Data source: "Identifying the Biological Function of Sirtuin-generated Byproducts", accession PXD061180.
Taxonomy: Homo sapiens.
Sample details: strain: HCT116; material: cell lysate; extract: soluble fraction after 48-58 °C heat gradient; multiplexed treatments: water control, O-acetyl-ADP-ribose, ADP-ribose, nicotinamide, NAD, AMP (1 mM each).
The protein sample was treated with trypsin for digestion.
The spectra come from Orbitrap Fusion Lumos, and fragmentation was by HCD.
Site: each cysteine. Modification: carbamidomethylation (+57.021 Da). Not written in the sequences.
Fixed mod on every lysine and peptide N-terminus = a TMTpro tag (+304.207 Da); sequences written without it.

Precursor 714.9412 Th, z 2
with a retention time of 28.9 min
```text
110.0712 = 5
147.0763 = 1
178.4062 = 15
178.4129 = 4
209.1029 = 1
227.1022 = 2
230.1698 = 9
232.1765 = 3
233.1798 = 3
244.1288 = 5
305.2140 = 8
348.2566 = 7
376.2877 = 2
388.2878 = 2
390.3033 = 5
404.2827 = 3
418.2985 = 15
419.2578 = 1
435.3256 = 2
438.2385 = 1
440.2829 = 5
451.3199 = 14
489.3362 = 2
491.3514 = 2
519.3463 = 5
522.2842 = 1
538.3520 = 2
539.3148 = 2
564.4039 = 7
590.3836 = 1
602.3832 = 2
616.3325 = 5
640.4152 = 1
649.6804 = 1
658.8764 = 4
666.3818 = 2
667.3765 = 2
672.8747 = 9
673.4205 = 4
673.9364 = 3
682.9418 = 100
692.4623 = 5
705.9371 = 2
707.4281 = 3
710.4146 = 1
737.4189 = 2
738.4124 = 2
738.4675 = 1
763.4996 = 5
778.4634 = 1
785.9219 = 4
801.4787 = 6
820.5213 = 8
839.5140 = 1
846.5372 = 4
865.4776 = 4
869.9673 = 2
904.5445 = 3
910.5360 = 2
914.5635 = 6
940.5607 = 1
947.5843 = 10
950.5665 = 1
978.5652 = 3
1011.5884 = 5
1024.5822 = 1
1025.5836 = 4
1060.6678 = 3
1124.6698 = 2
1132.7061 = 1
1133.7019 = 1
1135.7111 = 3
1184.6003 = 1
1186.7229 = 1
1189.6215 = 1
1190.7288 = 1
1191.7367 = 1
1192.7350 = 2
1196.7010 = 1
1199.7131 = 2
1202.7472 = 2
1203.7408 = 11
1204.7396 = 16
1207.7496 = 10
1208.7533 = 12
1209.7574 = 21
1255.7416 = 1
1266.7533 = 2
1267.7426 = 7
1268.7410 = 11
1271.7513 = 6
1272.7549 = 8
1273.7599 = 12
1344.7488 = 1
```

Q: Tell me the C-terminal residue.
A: K, lysine.

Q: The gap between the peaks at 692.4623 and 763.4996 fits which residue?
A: A residue mass of 71.0371, that of alanine (A), matches the observed gap of 71.0373.

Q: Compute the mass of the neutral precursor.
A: 1427.868 Da, the result of (m/z minus 1.00728) times 2.

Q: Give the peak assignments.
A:
mz,ion
451.3199,y1+ +K
564.4039,y2+ +L
692.4623,y3+ +Q
763.4996,y4+ +A
910.5360,y5+ +M[Oxidation]
1011.5884,y6+ +T
418.2985,b1+ +L
519.3463,b2+ +T
666.3818,b3+ +M[Oxidation]
737.4189,b4+ +A
865.4776,b5+ +Q
978.5652,b6+ +L
846.5372,y5-CH4SO+
947.5843,y6-CH4SO+
602.3832,b3-CH4SO+
673.4205,b4-CH4SO+
801.4787,b5-CH4SO+
914.5635,b6-CH4SO+
390.3033,a1+
491.3514,a2+
950.5665,a6+
682.9418,parent-CH4SO++
705.9371,parent-H2O++
305.2140,tag ion

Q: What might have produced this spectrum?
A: {"LTM[Oxidation]AQLK": "near certain"}

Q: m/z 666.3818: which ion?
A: Peak at m/z 666.3818, assigned b3+: the first 3 residues (LTM), charge 1+.